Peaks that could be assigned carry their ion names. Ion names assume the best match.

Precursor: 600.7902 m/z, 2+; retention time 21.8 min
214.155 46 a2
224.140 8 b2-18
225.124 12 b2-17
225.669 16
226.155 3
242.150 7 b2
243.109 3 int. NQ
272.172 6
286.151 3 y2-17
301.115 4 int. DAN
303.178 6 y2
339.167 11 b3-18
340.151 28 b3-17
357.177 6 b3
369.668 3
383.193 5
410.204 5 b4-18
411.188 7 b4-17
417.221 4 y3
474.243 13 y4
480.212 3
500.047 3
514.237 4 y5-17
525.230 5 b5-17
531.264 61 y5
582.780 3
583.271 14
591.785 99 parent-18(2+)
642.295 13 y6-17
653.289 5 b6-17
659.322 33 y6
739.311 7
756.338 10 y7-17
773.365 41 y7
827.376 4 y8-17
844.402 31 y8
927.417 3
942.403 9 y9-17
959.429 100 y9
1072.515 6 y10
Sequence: QIDANQGGNQR [99%]
Modified residues: none; Molecular formula: C46H77N19O19; Calculated monoisotopic mass: 1199.5643 Da; Precursor mass error: +1.3 ppm; Intensity explained: 90%; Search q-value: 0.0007

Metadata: Peptides were generated by digestion with trypsin. Precursors were fragmented using HCD; instrument: Orbitrap Exploris 480.